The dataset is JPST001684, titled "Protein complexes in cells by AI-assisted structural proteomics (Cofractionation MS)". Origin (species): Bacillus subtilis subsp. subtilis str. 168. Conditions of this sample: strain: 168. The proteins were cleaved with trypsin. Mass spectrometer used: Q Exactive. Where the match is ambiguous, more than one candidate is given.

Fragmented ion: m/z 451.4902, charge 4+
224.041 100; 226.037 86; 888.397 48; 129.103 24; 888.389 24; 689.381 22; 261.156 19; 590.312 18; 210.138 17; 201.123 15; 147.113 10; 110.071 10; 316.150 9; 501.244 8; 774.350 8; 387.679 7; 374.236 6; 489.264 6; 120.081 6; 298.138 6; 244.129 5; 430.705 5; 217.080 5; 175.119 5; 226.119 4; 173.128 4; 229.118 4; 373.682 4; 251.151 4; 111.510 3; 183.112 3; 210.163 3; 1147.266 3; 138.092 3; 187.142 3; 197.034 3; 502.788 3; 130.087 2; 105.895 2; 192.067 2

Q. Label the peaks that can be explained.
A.
110.07	imm(H)
129.10	y1-H2O
130.09	y1-NH3
147.11	y1
244.13	y2-NH3
251.15	b2
261.16	y2
298.14	internal VTD-H2O
316.15	internal VTD
374.24	y3
387.68	b7++
489.26	y4
501.24	b9++
590.31	y5
689.38	y6
774.35	b7
888.40	b8

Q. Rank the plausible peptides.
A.
#1 HLHEEGANLIVTDINK, 99%